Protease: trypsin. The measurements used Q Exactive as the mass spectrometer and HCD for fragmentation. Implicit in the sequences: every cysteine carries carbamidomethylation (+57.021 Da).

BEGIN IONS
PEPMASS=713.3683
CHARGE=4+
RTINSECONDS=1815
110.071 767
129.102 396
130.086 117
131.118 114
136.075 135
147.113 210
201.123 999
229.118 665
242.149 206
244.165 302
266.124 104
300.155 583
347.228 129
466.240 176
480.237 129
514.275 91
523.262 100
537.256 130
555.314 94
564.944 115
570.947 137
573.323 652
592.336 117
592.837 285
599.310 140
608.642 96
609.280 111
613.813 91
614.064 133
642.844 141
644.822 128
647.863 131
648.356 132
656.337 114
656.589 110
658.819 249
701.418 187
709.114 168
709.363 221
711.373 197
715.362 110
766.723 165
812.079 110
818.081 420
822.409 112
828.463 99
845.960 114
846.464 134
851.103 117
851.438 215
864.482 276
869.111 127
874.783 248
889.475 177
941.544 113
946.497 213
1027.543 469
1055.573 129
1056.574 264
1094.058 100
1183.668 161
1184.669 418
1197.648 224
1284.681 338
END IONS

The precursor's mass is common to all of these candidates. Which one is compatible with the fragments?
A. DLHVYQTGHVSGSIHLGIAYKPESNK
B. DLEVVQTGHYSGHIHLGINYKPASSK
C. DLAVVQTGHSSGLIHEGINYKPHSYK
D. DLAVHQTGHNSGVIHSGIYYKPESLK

Choice D, DLAVHQTGHNSGVIHSGIYYKPESLK.

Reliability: 99%
Assigned peaks:
H immonium	110.071
y1-H2O+	129.102
y1-NH3+	130.086
Y immonium	136.075
y1+	147.113
a2+	201.123
b2+	229.118
internal HQ	266.124
b3+	300.155
y3+	347.228
internal VHQT	466.240
b9++	480.237
y8++	514.275
b10++	537.256
y5-H2O+	555.314
b17+++	570.947
y5+	573.323
b18+++	608.642
b12++	609.280
y11++	642.844
y24++++	656.337
y24++++ isotope	656.589
b13++	658.819
y6+	701.418
parent-NH3++++	709.114
parent-NH3++++ isotope	709.363
y12++	711.373
b14++	715.362
y22+++	818.081
b8+	822.409
y15++	845.960
y7-H2O+	846.464
y23+++	851.103
y23+++ isotope	851.438
y7+	864.482
y24+++	874.783
y16++	889.475
y17++	946.497
y8+	1027.543
y20++	1094.058
y10+	1197.648
y11+	1284.681